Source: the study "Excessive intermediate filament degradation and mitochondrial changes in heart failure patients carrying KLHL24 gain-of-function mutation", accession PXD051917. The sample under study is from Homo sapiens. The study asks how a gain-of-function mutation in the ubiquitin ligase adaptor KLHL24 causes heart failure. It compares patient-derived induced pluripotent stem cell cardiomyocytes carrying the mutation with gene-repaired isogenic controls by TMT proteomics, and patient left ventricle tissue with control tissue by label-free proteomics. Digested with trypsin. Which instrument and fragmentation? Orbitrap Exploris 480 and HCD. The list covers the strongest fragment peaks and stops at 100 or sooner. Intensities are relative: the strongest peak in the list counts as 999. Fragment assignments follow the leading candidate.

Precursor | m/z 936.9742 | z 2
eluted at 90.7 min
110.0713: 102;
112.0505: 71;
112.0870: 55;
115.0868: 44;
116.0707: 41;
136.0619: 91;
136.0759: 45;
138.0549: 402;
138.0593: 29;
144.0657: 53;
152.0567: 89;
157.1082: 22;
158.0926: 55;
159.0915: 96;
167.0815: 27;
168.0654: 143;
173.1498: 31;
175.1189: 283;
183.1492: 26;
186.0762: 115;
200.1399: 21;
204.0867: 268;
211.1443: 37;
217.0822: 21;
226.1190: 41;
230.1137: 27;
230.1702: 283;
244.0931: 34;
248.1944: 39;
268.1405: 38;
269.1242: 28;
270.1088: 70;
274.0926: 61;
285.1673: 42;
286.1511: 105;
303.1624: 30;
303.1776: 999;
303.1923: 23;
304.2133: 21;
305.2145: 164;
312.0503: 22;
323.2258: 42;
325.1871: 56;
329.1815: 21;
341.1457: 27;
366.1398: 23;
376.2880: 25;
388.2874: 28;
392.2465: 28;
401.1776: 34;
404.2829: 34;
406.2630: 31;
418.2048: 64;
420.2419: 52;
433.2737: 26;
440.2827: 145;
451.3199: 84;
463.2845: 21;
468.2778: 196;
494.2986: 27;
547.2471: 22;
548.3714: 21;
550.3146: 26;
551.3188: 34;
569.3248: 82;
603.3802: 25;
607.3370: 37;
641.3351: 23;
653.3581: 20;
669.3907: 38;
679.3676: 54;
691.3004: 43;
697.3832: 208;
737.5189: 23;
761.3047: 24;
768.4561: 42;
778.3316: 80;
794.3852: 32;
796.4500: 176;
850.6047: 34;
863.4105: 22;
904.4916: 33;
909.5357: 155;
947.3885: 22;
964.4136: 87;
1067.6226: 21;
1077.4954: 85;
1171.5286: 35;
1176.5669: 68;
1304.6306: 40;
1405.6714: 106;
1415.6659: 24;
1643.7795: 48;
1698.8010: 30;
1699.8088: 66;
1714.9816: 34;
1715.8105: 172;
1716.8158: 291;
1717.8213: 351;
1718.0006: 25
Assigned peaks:
* 303.18 = y2
* 175.12 = y1
* 697.38 = b3
* 468.28 = b1
* 796.45 = b4
* 305.21 = cleaved tag
* 909.54 = b5
* 440.28 = a1
* 1405.67 = y12
* 286.15 = y2-NH3
* 159.09 = imm(W)
* 964.41 = y8
* 1077.50 = y9
* 569.32 = b2
* 778.33 = y7
* 1176.57 = y10
* 418.20 = y3
* 112.09 = imm(R-NH3)
* 158.09 = y1-NH3
* 679.37 = b3-H2O
* 136.08 = imm(Y)
* 691.30 = y6
* 768.46 = a4
* 285.17 = y2-H2O
* 1304.63 = y11
* 669.39 = a3
* 401.18 = y3-NH3
* 244.09 = internal DQ
* 551.32 = b2-H2O
* 230.11 = internal TQ
* 761.30 = y7-NH3
* 947.39 = y8-NH3
* 157.11 = y1-H2O
* 547.25 = y4
* 329.18 = internal TQV
* 217.08 = internal SE
Possible identities:
  [TMTpro]-YTQVLWSGSEDQR [high, 99%]
Elemental formula: C76[13C]7H126N20[15N]2O27 | Calculated mass: 1871.9338 Da | Mass error: +0.0 ppm | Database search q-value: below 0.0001 | Taxon: Homo sapiens | Neutral mass: 1871.934 Da | Residues whose order the peaks leave open: G8-S9